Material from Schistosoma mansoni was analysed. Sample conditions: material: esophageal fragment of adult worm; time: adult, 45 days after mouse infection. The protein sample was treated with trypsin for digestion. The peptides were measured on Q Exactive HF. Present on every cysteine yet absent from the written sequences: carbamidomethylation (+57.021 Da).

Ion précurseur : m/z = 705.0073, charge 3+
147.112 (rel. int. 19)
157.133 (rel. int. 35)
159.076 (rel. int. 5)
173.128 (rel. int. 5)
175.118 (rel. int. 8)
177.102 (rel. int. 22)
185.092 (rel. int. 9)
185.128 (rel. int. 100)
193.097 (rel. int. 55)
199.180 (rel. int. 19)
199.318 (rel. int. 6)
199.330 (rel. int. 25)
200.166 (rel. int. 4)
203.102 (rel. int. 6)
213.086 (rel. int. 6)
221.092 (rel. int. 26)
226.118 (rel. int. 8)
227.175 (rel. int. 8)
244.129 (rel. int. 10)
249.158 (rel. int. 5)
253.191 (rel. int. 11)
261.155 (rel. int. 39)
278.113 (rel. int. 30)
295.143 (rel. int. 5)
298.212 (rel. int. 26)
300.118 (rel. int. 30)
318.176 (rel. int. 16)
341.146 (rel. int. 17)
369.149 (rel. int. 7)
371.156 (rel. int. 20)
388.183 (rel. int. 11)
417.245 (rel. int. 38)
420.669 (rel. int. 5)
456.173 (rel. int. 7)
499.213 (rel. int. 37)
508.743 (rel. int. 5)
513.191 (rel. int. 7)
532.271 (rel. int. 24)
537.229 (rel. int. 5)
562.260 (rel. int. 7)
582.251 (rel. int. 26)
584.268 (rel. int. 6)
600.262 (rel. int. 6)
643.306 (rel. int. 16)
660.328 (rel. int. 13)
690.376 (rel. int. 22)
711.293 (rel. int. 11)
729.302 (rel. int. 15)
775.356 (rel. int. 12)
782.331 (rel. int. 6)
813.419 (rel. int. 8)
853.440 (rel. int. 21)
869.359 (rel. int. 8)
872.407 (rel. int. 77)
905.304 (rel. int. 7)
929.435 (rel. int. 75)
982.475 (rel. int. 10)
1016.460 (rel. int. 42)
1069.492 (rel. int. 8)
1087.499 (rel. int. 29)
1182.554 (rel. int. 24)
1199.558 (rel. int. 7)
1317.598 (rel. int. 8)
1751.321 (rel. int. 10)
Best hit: IAIPSDAQTEASGPDQDGVNK
Posterior probability: 99%
PTMs: none | Formula: C87H141N25O36 | Calculated monoisotopic mass: 2111.9971 Da | Error: +1.4 ppm | Bond coverage: 13 of 20 | From protein: Titin (A0A5K4F423) | Position in protein: 2194-2214 | Precursor neutral mass: 2112.000 Da | Residues whose order the peaks leave open: I1-A2, P4-Q8, T9-E10, G18-V19
Assigned peaks: 147.112 = y1+ | 261.155 = y2+ | 417.245 = y4+ | 532.271 = y5+ | 660.328 = y6+ | 775.356 = y7+ | 388.183 = y7++ | 872.407 = y8+ | 929.435 = y9+ | 1016.460 = y10+ | 1087.499 = y11+ | 1317.598 = y13+ | 185.128 = b2+ | 298.212 = b3+ | 244.129 = y2-NH3+ | 643.306 = y6-NH3+ | 1069.492 = y11-H2O+ | 600.262 = y12-NH3++ | 157.133 = a2+ | 159.076 = internal AS | 185.092 = internal PS | 213.086 = internal PD | 300.118 = internal PSD | 341.146 = internal PDQ | 371.156 = internal PSDA | 456.173 = internal PDQD | 499.213 = internal PSDAQ | 513.191 = internal PDQDG